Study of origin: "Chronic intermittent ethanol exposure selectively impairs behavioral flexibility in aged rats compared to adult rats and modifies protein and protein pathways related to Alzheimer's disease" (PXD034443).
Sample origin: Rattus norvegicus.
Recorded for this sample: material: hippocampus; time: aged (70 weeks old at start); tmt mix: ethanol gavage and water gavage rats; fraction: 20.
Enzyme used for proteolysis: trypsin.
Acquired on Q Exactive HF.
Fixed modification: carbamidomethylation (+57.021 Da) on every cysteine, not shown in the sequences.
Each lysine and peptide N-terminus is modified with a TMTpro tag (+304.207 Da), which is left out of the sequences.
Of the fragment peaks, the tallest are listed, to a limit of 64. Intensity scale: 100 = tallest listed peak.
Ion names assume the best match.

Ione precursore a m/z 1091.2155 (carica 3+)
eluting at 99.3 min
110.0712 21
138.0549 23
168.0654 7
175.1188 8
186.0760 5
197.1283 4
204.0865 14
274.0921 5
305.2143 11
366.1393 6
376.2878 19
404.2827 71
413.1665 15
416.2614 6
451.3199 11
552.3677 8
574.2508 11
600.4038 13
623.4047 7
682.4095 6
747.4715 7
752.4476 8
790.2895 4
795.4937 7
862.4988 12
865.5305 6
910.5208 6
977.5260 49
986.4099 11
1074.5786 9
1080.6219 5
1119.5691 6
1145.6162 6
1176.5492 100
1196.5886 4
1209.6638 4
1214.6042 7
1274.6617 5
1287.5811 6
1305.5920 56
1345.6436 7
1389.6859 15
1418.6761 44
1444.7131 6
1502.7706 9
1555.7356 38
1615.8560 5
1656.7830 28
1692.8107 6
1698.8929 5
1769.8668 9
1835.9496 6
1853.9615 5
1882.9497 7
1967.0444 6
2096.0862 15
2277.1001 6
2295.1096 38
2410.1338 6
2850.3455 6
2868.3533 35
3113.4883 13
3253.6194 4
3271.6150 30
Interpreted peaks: y1 at 175.12, y4 at 416.26, y11 at 1176.55, y12 at 1305.59, y13 at 1418.68, y14 at 1555.74, y15 at 1656.78, y16 at 1769.87, y17 at 1882.95, y21 at 2295.11, y22 at 2410.13, y26 at 2868.35, b1 at 404.28, b3 at 600.40, b4 at 747.47, b5 at 862.50, b6 at 977.53, b7 at 1074.58, b8 at 1145.62, b9 at 1274.66, b10 at 1389.69, b11 at 1502.77, b12 at 1615.86, b14 at 1853.96, b15 at 1967.04, b16 at 2096.09, y12-H2O at 1287.58, y21-H2O at 2277.10, y26-H2O at 2850.35, b13-H2O at 1698.89, b14-H2O at 1835.95, a1 at 376.29, precursor at 3271.62, internal PV at 197.13, internal DPAE at 413.17, internal PVFDD at 574.25, immonium H at 110.07, intact tag at 305.21
Sequence: VPVFDDPAEDLLTHLEPTCAAMEAAVR (prob. 0.99)
Mods: only the fixed ones; Formula: C137[13C]7H228N34[15N]2O46S2; Calculated monoisotopic mass: 3270.6225 Da; Mass error: +0.7 ppm; Protein: Dual specificity phosphatase 28 (Dusp28, A0ABK0LCV3); Taxon: Rattus norvegicus; Order not shown by the fragments: P2-V3, P17-E23, A24-V26